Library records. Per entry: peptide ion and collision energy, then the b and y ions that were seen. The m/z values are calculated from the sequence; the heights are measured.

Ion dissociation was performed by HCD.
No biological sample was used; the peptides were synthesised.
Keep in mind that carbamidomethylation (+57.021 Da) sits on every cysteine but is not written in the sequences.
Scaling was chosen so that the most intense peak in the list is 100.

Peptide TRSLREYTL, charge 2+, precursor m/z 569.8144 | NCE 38
  881.473 100% [y7]
  233.150 46% [y2]
  307.690 36% [b5(2+)]
  372.212 33% [b6(2+)]
  132.102 30% [y1]
  504.267 30% [b8(2+)]
  258.156 18% [b2]
  519.291 18% [y8(2+)]
  794.441 16% [y6]
  458.272 14% [b4]
  681.357 14% [y5]
  453.743 13% [b7(2+)]
  345.188 5% [b3]
  396.213 3% [y3]
  441.240 3% [y7(2+)]

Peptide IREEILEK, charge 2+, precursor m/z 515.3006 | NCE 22
  883.488 100% [b7]
  754.446 64% [b6]
  147.113 61% [y1]
  276.155 32% [y2]
  641.362 29% [b5]
  528.278 20% [b4]
  502.324 19% [y4]
  389.239 12% [y3]
  760.409 11% [y6]
  270.192 5% [b2]
  442.248 5% [b7(2+)]
  377.727 4% [b6(2+)]
  399.235 4% [b3]
  631.366 4% [y5]

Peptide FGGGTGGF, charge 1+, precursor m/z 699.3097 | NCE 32
  166.086 100% [y1]
  420.188 98% [b5]
  477.209 85% [b6]
  223.108 82% [y2]
  205.097 62% [b2]
  280.129 58% [y3]
  319.140 53% [b4]
  552.241 51% [y7]
  534.231 49% [b7]
  262.119 40% [b3]

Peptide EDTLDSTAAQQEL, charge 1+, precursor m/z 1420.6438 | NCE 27
  904.389 100% [b9]
  1032.448 72% [b10]
  1289.549 72% [b12]
  1160.507 66% [b11]
  833.352 56% [b8]
  574.235 28% [b5]
  517.262 26% [y4]
  659.336 26% [y6]
  588.299 25% [y5]
  389.203 23% [y3]

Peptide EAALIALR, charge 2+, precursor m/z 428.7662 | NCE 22
  472.324 100% [y4]
  359.240 95% [y3]
  656.445 30% [y6]
  585.408 25% [y5]
  201.087 12% [b2]
  272.124 12% [b3]
  288.203 10% [y2]
  293.208 9% [y5(2+)]
  175.119 6% [y1]
  385.208 5% [b4]
  236.666 3% [y4(2+)]
  328.726 3% [y6(2+)]
  727.482 3% [y7]
  498.292 1% [b5]

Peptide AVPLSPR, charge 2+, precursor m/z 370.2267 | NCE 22
  285.174 100% [y5(2+)]
  569.341 30% [y5]
  359.204 11% [y3]
  472.288 7% [y4]
  171.113 6% [b2]

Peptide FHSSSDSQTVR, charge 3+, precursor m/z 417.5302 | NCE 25
  375.235 100% [y3]
  661.258 41% [b6]
  285.135 32% [b2]
  503.294 26% [y4]
  274.187 22% [y2]
  175.119 18% [y1]
  374.648 15% [b7(2+)]
  546.231 11% [b5]
  748.290 11% [b7]
  590.326 10% [y5]
  372.167 8% [b3]
  331.132 7% [b6(2+)]
  459.199 6% [b4]
  188.121 5% [y3(2+)]
  252.150 4% [y4(2+)]
  295.666 2% [y5(2+)]

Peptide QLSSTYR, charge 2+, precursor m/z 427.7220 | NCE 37
  613.294 100% [y5]
  175.119 85% [y1]
  439.230 36% [y3]
  526.262 30% [y4]
  338.182 24% [y2]
  726.378 13% [y6]
  242.150 4% [b2]

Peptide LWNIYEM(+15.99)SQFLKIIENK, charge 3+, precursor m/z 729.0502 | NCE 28
  829.927 100% [y13(2+)]
  943.490 99% [y15(2+)]
  300.171 82% [b2]
  414.214 55% [b3]
  886.469 43% [y14(2+)]
  748.395 32% [y12(2+)]
  261.156 28% [y2]
  503.282 20% [y4]
  390.198 18% [y3]
  744.461 18% [y6]
  616.366 15% [y5]
  683.874 15% [y11(2+)]
  147.113 12% [y1]
  1036.530 11% [y16(2+)]
  527.298 8% [b4]
  857.545 8% [y7]
  1004.614 8% [y8]
  1219.704 7% [y10]
  1366.740 5% [y11]
  610.356 4% [y10(2+)]
  690.361 4% [b5]
  1132.672 4% [y9]
  1495.782 3% [y12]
  1658.846 3% [y13]